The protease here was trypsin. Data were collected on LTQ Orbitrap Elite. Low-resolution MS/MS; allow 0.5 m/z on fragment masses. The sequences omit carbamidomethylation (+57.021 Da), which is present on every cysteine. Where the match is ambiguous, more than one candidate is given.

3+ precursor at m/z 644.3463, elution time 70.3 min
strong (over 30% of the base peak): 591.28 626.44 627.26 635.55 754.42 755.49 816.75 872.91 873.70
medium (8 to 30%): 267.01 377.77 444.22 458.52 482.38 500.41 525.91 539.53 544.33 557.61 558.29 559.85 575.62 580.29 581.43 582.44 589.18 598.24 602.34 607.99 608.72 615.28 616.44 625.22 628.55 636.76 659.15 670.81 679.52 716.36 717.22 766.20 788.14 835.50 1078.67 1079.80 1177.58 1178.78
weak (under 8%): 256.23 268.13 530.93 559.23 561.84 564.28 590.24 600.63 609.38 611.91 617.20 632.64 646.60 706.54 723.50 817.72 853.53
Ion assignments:
444.22 y4
591.28 y5 +F
754.42 y6 +Y
377.77 y6²⁺
853.53 y7 +V
659.15 y11²⁺
716.36 y12²⁺ +D
766.20 y13²⁺ +V
816.75 y14²⁺ +T
872.91 y15²⁺ +L
582.44 y15³⁺
615.28 b6
458.52 b9²⁺ +GKD
1177.58 b11 +YV
589.18 b11²⁺
670.81 b12²⁺ +Y
788.14 b14²⁺ +FS
530.93 b10-H2O²⁺
580.29 b11-H2O²⁺
500.41 b5 or y8-NH3²⁺
835.50 b15-H2O²⁺ or y7-H2O
755.49 y6 iso1
Best hit: SVLTVDGKDYVYFSLPK
ID confidence: 99%
Modified residues: none; Formula: C91H139N19O27; Theoretical neutral mass: 1930.0088 Da; Bond coverage: 11 of 16; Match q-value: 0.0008; Observed mass: 1930.017 Da; Order not fixed by the main ion series: S1-V2, G7-D9, L15-K17